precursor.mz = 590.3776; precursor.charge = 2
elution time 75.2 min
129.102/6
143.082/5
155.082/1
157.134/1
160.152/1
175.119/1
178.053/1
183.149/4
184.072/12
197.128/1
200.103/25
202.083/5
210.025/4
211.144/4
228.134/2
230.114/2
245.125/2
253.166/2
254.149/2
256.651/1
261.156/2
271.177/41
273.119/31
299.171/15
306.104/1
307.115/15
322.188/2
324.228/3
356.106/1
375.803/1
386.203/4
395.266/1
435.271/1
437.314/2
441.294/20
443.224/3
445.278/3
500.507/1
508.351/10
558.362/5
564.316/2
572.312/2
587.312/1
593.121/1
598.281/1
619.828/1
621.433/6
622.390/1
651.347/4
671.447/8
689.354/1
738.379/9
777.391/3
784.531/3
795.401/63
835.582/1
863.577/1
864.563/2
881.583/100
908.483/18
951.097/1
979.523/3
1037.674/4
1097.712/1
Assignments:
261.156: y2+ +NK
445.278: y4+ +AI
558.362: y5+ +L
671.447: y6+ +I
784.531: y7+ +I
881.583: y8+ +P
441.294: y8++
1037.674: y10+ +GV
143.082: b2+ +AA
200.103: b3+ +G
299.171: b4+ +V
622.390: b7+ +PII
129.102: y1-H2O+
864.563: y8-NH3+
271.177: a4+
228.134: internal AGV
254.149: internal GVP
324.228: internal PII
437.314: internal PIIL
508.351: internal PIILA
621.433: internal PIILAI
Peptide: AAGVPIILAINK
Chance of being right: 99%
Calculated mass: 1178.7387 Da
Mass error: +1.7 ppm
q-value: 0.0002
Protein: Translation initiation factor IF-2 (infB, Q3ZXU3)
Organism: Dehalococcoides mccartyi
Observed mass: 1178.741 Da

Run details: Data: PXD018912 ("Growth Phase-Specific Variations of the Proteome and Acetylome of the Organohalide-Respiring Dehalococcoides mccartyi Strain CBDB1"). The sample is from Dehalococcoides mccartyi CBDB1. Experimental condition: strain: CBDB1; material: cells; medium: carbonate-buffered synthetic medium with acetate, hydrogen and 1,2,3-trichlorobenzene. Protease used: trypsin.